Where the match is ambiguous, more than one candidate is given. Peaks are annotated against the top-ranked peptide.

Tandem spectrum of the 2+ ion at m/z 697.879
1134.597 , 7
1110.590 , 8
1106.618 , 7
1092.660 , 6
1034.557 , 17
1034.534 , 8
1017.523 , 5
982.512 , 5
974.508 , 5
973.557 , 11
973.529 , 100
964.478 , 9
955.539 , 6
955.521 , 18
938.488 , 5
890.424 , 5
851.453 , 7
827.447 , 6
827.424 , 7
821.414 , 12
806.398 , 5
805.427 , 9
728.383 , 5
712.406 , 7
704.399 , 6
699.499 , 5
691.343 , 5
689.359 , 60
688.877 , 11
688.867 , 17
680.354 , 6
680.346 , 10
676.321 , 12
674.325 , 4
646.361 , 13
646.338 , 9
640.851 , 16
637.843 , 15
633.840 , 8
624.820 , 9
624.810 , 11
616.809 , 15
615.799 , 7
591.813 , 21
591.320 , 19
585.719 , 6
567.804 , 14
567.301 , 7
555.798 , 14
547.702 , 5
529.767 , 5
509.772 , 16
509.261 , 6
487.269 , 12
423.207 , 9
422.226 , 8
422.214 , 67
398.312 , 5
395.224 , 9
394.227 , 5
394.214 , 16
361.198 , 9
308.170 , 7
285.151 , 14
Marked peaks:
b3	285.151
internal VAH	308.170
y7-H2O++	394.214
b4	422.214
y9++	487.269
b10-NH3++	509.261
y10++	555.798
b11++	567.301
y11++	591.320
b12++	624.820
y12++	640.851
b7-NH3	674.325
p-H2O++	688.867
p-NH3++	689.359
b7	691.343
y6	704.399
y9-H2O	955.521
y9	973.529
b10	1034.534
y10	1110.590
Rank 1: NVAHPATNTKVDK
Confidence: 99%
Could also be: none in contention
Formula: C59H99N19O20
Calculated monoisotopic mass: 1393.7314 Da
Share of listed intensity explained: 52%
Bond coverage: 8 of 12
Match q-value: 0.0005
Precursor neutral mass: 1393.743 Da

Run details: Origin (species): Candidatus Lokiarchaeum ossiferum. The sample: material: formaldehyde-crosslinked cell lysate; treatment: anti-Lokiactin antibody pull-down; extract: immunoprecipitation, on-bead digest. Digested with trypsin. The experiment used timsTOF HT as its mass spectrometer.